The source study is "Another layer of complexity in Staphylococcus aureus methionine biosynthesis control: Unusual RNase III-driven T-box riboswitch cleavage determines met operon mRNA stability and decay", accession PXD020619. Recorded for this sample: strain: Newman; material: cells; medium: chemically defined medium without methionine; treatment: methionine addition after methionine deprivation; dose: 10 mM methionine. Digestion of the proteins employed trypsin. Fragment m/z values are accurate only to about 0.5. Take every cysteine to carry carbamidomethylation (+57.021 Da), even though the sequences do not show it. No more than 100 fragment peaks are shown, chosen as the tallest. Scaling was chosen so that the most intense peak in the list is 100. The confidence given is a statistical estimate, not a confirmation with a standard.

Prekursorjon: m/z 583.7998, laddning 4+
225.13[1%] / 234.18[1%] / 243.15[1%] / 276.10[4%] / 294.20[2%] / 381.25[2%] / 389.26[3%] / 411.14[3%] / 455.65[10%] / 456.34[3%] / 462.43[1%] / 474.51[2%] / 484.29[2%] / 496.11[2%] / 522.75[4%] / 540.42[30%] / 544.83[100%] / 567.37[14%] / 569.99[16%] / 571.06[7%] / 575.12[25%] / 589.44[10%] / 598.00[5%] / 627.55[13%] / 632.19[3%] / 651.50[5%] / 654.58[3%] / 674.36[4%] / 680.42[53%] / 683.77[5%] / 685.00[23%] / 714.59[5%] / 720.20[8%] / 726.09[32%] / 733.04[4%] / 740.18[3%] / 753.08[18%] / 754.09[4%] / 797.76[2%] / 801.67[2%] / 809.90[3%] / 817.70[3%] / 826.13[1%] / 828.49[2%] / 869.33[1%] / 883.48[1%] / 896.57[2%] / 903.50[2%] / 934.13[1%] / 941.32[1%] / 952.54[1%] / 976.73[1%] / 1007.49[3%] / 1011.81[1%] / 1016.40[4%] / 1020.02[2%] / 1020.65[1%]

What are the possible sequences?
GVHSADFNK[Label:13C(6)15N(2)]DDIDR[Label:13C(6)15N(4)]LLESFK[Label:13C(6)15N(2)] (prob. 99%)

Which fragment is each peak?
  276.10 b3-H2O
  389.26 y3
  455.65 y7++
  540.42 b10++
  567.37 b6
  569.99 y9++
  589.44 y14+++ or b11-NH3++
  598.00 b11++
  627.55 y10++
  651.50 y16+++
  654.58 b12++
  680.42 y17+++
  685.00 y11++
  726.09 y18+++
  753.08 y12++
  809.90 y13++

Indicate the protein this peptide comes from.
tRNA pseudouridine synthase B (truB, A6QGH0), residues 91 to 110.

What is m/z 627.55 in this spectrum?
m/z 627.55 corresponds to y10++, i.e. the last 10 residues (DIDRLLESFK), charge 2+.

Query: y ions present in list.
y3, y7, y9, y10, y11, y12, y13, y16, y17 and y18.

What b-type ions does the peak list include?
b6, b10, b11 and b12.